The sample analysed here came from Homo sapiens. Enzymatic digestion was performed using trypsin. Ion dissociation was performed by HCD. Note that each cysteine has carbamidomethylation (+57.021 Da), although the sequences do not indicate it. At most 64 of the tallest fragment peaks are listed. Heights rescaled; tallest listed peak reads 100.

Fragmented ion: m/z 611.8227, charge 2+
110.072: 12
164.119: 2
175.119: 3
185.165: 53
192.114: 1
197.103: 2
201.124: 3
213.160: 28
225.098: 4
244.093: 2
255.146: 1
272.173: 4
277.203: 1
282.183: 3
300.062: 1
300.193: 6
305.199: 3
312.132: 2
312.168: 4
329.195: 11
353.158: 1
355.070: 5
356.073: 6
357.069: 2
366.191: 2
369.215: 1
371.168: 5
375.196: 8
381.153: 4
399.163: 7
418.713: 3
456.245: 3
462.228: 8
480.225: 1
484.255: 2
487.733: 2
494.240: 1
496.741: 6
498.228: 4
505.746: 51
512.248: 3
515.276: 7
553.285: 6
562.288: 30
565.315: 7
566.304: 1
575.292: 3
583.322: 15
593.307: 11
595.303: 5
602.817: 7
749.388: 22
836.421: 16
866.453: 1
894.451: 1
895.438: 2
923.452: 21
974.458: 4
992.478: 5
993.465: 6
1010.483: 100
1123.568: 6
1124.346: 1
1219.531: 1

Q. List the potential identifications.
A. VLSSSHPWGPR
Estimated probability: 99%

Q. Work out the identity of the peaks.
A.
175.119	y(1)+
272.173	y(2)+
329.195	y(3)+
515.276	y(4)+
749.388	y(6)+
375.196	y(6)++
836.421	y(7)+
418.713	y(7)++
923.452	y(8)+
462.228	y(8)++
1010.483	y(9)+
505.746	y(9)++
1123.568	y(10)+
562.288	y(10)++
213.160	b(2)+
300.193	b(3)+
894.451	b(8)+
255.146	y(2)-NH3+
312.168	y(3)-NH3+
595.303	y(5)-NH3+
992.478	y(9)-H2O+
993.465	y(9)-NH3+
496.741	y(9)-H2O++
553.285	y(10)-H2O++
282.183	b(3)-H2O+
369.215	b(4)-H2O+
456.245	b(5)-H2O+
593.307	b(6)-H2O+
185.165	a(2)+
866.453	a(8)+
602.817	p-H2O++
197.103	int. SH-CO
201.124	int. LS
225.098	int. SH
312.132	int. SSH
399.163	int. SSSH
110.072	imm(H)

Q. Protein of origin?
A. Sialic acid-binding Ig-like lectin 10 (SIGLEC10, Q96LC7), residues 294 to 304; it is shared, with other genes numbering 2.

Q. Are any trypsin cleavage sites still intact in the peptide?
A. There are none.

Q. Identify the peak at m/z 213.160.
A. m/z 213.160: b(2)+, the first 2 residues (VL), charge 1+.

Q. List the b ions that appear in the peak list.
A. b2, b3 and b8.